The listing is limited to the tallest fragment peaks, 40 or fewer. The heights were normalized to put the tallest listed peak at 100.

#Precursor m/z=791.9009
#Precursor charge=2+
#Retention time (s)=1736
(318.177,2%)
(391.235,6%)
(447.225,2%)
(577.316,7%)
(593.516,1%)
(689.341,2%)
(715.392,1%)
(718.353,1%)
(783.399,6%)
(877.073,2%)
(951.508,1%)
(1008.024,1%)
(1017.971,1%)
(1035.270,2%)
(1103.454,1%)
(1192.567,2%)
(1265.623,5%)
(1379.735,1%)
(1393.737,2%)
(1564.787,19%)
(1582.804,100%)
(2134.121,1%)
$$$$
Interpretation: (ac)-FKEANNFLWPFK [0.90]
Modifications: acetylation on the N-terminus
Elemental formula: C79H107N17O18
Explained intensity: 80%
Cleavages seen: 6 of 11
From protein: Large ribosomal subunit protein uL30 (RPL7, P18124)
Residues: 201-212
Protein's organism: Homo sapiens
Observed mass: 1581.787 Da
Peaks accounted for: 391.235 -> y3; 577.316 -> y4; 951.508 -> y7; 1265.623 -> y10; 1393.737 -> y11; 318.177 -> b2; 447.225 -> b3; 1192.567 -> b9; 783.399 -> parent-NH3++; 1582.804 -> parent

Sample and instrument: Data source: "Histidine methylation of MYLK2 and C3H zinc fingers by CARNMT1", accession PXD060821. The study covers Caenorhabditis elegans and Homo sapiens. Experimental condition: strain: Flp-In T-REx 293 (HEK293-derived). Protein cleavage by trypsin. MS used: timsTOF Pro.